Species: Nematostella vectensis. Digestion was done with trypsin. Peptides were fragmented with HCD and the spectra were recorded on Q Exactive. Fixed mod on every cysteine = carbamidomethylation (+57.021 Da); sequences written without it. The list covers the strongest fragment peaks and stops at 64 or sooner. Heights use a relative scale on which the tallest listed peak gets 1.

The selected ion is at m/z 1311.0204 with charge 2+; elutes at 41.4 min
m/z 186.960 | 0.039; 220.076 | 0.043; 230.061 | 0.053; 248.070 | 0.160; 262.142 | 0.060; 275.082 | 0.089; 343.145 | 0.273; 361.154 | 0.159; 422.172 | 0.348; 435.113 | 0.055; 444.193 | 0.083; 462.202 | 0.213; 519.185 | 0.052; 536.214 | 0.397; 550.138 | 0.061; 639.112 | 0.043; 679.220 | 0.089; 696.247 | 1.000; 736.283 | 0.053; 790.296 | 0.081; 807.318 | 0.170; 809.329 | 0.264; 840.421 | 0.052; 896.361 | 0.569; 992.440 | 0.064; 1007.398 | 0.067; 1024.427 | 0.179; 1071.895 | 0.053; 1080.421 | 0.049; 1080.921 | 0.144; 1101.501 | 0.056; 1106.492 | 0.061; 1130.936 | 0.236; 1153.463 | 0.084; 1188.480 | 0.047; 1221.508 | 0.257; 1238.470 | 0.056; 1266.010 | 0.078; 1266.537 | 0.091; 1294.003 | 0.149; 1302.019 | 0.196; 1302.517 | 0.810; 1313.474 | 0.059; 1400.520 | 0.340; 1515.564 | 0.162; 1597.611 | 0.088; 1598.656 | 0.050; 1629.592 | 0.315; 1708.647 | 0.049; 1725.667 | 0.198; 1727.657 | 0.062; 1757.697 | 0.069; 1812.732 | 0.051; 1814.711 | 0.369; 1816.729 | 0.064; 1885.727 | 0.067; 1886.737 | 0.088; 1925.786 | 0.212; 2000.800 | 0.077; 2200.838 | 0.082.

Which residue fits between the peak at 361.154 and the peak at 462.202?
The observed gap, 101.048, agrees with the residue mass of threonine (T), 101.048.

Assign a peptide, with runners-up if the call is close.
{"CSITCNAGKNDSCEQSICNCDK": "99%"}

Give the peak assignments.
a2	220.076
b2-H2O	230.061
b2	248.070
y2	262.142
int(CN)	275.082
b3-H2O	343.145
b3	361.154
y3	422.172
int(CNC)	435.113
b4-H2O	444.193
b4	462.202
y4-NH3	519.185
y4	536.214
int(CNCD)	550.138
y5-NH3	679.220
y5	696.247
b6	736.283
b7-NH3	790.296
b7	807.318
y6	809.329
y7	896.361
b9	992.440
y8-NH3	1007.398
y8	1024.427
y18-NH3++	1071.895
y18++	1080.421
b10	1106.492
y19++	1130.936
y9	1153.463
b11	1221.508
prec-H2O++	1302.019
prec-NH3++	1302.517
y10	1313.474
y11	1400.520
y12	1515.564
b14	1597.611
y13	1629.592
b15-NH3	1708.647
b15	1725.667
y14	1757.697
y15	1814.711
y16	1885.727
y16 isotope	1886.737
b17	1925.786

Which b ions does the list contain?
b2, b3, b4, b6, b7, b9, b10, b11, b14, b15 and b17.